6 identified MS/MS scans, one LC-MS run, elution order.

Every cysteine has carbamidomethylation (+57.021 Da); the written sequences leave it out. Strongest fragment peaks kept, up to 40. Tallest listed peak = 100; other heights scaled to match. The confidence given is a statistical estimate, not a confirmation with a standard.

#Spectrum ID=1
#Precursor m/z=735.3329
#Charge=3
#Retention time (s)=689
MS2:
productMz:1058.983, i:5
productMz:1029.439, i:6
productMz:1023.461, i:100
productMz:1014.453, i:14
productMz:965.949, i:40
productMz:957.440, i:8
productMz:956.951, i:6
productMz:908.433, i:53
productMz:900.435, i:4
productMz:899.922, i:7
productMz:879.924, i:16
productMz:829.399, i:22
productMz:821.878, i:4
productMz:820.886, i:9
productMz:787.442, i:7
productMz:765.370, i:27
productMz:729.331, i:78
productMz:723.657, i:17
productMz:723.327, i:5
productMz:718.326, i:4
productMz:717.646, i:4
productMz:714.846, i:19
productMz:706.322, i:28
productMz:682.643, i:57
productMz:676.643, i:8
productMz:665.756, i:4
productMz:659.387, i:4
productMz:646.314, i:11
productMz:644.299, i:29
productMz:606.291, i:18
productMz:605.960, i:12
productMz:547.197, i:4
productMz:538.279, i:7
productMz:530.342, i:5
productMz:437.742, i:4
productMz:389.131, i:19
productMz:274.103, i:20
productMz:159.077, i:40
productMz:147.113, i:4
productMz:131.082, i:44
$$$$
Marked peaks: 147.113 (y1) | 530.342 (y4) | 659.387 (y5) | 787.442 (y6) | 437.742 (y7^2+) | 538.279 (y9^2+) | 646.314 (y11^2+) | 714.846 (y12^2+) | 765.370 (y13^2+) | 829.399 (y14^2+) | 879.924 (y15^2+) | 908.433 (y16^2+) | 965.949 (y17^2+) | 644.299 (y17^3+) | 1023.461 (y18^2+) | 682.643 (y18^3+) | 1058.983 (y19^2+) | 706.322 (y19^3+) | 159.077 (b2) | 274.103 (b3) | 389.131 (b4) | 547.197 (b6) | 665.756 (b13^2+) | 1029.439 (b19^2+) | 820.886 (y14-17^2+) | 899.922 (y16-17^2+) | 956.951 (y17-18^2+) | 957.440 (y17-17^2+) | 1014.453 (y18-18^2+) | 131.082 (a2) | 729.331 (parent-18^3+)
Candidate: SADDGTQTHSENSSQENRIK
Chance of being right: 99%

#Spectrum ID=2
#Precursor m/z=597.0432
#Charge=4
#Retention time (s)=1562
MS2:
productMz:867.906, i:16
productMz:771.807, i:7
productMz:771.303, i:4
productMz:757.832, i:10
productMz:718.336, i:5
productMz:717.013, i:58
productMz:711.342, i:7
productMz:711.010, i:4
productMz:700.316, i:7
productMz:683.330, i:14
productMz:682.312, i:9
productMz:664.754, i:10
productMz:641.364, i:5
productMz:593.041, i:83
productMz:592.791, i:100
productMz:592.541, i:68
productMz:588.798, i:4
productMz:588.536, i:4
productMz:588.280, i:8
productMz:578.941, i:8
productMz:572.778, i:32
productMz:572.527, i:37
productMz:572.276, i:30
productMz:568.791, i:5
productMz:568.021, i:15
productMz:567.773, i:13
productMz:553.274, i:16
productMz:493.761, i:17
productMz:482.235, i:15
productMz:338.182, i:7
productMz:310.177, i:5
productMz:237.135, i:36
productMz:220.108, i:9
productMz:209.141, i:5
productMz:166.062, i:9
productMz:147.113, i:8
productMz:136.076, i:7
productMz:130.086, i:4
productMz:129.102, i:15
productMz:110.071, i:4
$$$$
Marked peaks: 147.113 (y1) | 310.177 (y2) | 641.364 (y5) | 493.761 (y8^2+) | 867.906 (y14^2+) | 578.941 (y14^3+) | 683.330 (y17^3+) | 717.013 (y18^3+) | 572.276 (y19^4+) | 237.135 (b2) | 338.182 (b3) | 700.316 (b12^2+) | 129.102 (y1-18) | 130.086 (y1-17) | 209.141 (a2) | 592.541 (parent-18^4+) | 592.791 (parent-17^4+) | 110.071 (immonium H) | 136.076 (immonium Y) | 572.527 (y19^4+ isotope) | 572.778 (y19^4+ 2nd isotope) | 593.041 (parent-17^4+ isotope)
Candidate: VHTGQKPFQCTDCGKAFIYK
Chance of being right: 90%

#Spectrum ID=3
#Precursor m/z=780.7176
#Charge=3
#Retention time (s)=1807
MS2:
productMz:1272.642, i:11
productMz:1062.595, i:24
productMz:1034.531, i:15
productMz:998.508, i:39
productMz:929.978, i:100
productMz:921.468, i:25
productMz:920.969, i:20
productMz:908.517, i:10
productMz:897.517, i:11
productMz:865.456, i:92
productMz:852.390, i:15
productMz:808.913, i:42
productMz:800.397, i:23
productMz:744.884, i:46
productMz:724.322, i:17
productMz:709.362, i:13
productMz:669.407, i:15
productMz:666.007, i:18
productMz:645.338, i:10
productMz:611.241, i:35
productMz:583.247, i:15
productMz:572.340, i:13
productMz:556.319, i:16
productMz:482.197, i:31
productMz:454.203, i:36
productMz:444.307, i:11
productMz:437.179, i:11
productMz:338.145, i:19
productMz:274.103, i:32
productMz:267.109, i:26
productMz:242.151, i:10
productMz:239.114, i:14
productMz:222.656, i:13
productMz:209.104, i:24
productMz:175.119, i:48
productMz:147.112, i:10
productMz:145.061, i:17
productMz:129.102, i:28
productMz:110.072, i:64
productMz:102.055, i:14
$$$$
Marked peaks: 175.119 (y1) | 444.307 (y3) | 222.656 (y3^2+) | 645.338 (y10^2+) | 709.362 (y11^2+) | 744.884 (y12^2+) | 808.913 (y13^2+) | 865.456 (y14^2+) | 929.978 (y15^2+) | 998.508 (y16^2+) | 145.061 (b2) | 274.103 (b3) | 482.197 (b5) | 611.241 (b6) | 724.322 (b7) | 852.390 (b8) | 556.319 (y4-17) | 669.407 (y5-17) | 897.517 (y7-17) | 1272.642 (y10-17) | 800.397 (y13-17^2+) | 920.969 (y15-18^2+) | 921.468 (y15-17^2+) | 454.203 (a5) | 583.247 (a6) | 209.104 (internal AH) | 239.114 (internal HE-28) | 242.151 (internal LQ) | 267.109 (internal HE) | 338.145 (internal EAH) | 102.055 (immonium E) | 110.072 (immonium H)
Candidate: SGEAHELQAQCSQEVLELRR
Chance of being right: 99%

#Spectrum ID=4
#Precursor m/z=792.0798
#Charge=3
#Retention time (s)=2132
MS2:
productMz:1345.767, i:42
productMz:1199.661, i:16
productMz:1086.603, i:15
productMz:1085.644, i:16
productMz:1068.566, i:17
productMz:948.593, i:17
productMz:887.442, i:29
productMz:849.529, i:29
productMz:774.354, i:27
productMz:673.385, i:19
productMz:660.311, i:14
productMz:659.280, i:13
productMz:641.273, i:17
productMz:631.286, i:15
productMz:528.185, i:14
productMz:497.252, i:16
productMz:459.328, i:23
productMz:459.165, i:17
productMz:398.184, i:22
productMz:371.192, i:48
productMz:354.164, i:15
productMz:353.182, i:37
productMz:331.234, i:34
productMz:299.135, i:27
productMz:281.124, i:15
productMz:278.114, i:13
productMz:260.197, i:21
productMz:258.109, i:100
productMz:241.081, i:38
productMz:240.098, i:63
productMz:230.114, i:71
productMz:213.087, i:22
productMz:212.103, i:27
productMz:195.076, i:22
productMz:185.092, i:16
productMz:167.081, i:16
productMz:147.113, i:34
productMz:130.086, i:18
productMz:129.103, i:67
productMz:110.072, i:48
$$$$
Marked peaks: 147.113 (y1) | 260.197 (y2) | 331.234 (y3) | 459.328 (y4) | 948.593 (y8) | 1085.644 (y9) | 1345.767 (y11) | 673.385 (y11^2+) | 258.109 (b2) | 371.192 (b3) | 129.103 (y1-18) | 130.086 (y1-17) | 240.098 (b2-18) | 241.081 (b2-17) | 353.182 (b3-18) | 354.164 (b3-17) | 230.114 (a2) | 167.081 (internal PS-18) | 185.092 (internal PS) | 278.114 (internal YN) | 281.124 (internal PSN-18) | 299.135 (internal PSN) | 398.184 (internal PYH) | 459.165 (internal PSNC) | 497.252 (internal PYHV) | 659.280 (internal PSNCSL) | 660.311 (internal PYHVY) | 774.354 (internal PYHVYN) | 110.072 (immonium H)
Candidate: QELPSNCSLPYHVYNIKAIK
Chance of being right: 99%

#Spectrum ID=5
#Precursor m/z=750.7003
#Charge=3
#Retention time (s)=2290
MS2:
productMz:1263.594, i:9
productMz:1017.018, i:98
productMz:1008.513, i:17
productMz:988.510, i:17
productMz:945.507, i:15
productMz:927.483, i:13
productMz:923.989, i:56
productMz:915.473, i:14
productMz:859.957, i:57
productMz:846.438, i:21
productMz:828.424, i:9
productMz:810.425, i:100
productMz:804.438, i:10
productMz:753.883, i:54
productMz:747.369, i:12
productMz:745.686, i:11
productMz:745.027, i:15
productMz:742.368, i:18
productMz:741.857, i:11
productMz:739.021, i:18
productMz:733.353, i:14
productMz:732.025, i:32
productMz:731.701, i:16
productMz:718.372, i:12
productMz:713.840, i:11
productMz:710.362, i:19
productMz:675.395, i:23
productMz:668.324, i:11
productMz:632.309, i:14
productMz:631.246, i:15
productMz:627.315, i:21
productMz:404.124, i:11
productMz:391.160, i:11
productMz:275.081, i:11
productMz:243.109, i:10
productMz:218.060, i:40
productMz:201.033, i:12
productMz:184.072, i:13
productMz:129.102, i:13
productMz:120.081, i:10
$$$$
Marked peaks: 675.395 (y5) | 804.438 (y6) | 710.362 (y12^2+) | 753.883 (y13^2+) | 810.425 (y14^2+) | 859.957 (y15^2+) | 923.989 (y16^2+) | 988.510 (y17^2+) | 1017.018 (y18^2+) | 218.060 (b2) | 275.081 (b3) | 404.124 (b4) | 631.246 (b6) | 129.102 (y1-18) | 915.473 (y16-17^2+) | 1008.513 (y18-17^2+) | 745.027 (parent-17^3+) | 120.081 (immonium F)
Candidate: GCGEQVLSSVSENVEPFRQK
Chance of being right: 90%

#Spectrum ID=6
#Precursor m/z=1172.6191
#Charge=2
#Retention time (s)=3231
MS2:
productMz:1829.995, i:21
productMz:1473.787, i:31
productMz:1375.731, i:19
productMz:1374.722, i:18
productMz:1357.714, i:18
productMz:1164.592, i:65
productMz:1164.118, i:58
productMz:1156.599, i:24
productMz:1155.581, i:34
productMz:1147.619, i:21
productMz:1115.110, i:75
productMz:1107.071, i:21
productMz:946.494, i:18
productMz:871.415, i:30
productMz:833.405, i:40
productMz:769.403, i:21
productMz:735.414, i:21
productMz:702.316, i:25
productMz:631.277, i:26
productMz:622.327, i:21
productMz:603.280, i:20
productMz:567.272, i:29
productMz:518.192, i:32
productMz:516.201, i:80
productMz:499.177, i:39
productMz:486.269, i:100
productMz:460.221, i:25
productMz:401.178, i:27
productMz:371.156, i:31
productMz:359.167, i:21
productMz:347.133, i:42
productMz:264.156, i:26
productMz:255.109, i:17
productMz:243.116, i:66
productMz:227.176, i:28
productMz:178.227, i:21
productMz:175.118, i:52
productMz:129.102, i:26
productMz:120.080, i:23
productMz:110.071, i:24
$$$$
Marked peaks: 175.118 (y1) | 622.327 (y5) | 735.414 (y6) | 1147.619 (y10) | 1374.722 (y12) | 1115.110 (y19^2+) | 401.178 (b3) | 516.201 (b4) | 871.415 (b7) | 359.167 (y3-17) | 1357.714 (y12-17) | 255.109 (b2-17) | 499.177 (b4-17) | 1164.118 (parent-17^2+) | 120.080 (immonium F) | 1375.731 (y12 isotope)
Candidate: DREDLLEVNLQNGILFVNSR
Chance of being right: 90%

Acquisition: Conditions of this sample: run type: standard. Fragmentation: HCD. Origin: chemical peptide synthesis.